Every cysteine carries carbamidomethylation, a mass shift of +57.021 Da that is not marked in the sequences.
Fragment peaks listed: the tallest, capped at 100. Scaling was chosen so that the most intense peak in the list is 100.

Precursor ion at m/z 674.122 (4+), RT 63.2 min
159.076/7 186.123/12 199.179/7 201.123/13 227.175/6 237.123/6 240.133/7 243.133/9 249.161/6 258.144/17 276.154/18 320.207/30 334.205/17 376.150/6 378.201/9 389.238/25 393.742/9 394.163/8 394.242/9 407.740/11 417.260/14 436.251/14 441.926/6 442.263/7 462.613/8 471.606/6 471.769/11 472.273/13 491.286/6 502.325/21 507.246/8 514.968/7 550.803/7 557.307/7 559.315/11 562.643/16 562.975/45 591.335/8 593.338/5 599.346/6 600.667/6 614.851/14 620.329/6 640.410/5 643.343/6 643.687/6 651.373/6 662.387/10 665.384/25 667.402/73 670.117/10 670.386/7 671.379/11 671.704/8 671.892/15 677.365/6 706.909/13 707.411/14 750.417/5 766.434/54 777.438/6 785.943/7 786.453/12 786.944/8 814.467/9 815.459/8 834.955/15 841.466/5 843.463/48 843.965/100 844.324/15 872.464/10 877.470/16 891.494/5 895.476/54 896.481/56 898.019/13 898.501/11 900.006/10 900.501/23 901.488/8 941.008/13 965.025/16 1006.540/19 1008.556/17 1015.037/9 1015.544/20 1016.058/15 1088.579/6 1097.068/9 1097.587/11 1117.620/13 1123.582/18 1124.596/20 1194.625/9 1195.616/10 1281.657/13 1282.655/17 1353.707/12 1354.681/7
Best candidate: FIRIHFGATGKLASADIETYLLEK
Estimated confidence: confident
Mods: none
Molecular formula: C125H197N31O35
Calculated monoisotopic mass: 2692.4588 Da
Bond coverage: 17 of 23
Precursor neutral mass: 2692.459 Da
Order taken from the database: F1-R3, I4-H5, T9-G10, L12-A13, E23-K24
Assigned peaks: int. TG (159.076), int. GK (186.123), int. LL-CO (199.179), int. LL (227.175), int. IE (243.133), y2-H2O (258.144), y2 (276.154), b5++ (334.205), int. TYL (378.201), y3 (389.238), b6++ (407.740), b3 (417.260), b7++ (436.251), b13+++ (471.606), b8++ (471.769), b8++ M+1 (472.273), int. TYLL (491.286), y4 (502.325), int. IETY (507.246), b10++ (550.803), b16+++ (562.643), b11++ (614.851), b18+++ (643.343), b12-H2O++ (662.387), y5 (665.384), b5 (667.402), b13++ (706.909), b13++ M+1 (707.411), b14++ (750.417), y6 (766.434), b15-NH3++ (777.438), b15++ (785.943), b6 (814.467), b16-NH3++ (834.955), b16++ (843.463), y7-H2O (877.470), b17-NH3++ (891.494), y7 (895.476), y7 M+1 (896.481), b17++ (900.006), b19-NH3++ (1006.540), y8 (1008.556), b19++ (1015.037), b19++ M+1 (1015.544), y9 (1123.582), y10 (1194.625), y11 (1281.657), y11 M+1 (1282.655)

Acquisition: Derived from Mus musculus. Sample conditions: material: tibialis anterior muscle (pooled); extract: diGly (K-ε-GG) ubiquitin remnant peptide enrichment. Peptides were produced with trypsin as the protease. Instrument = Orbitrap Fusion Lumos; fragmentation = HCD.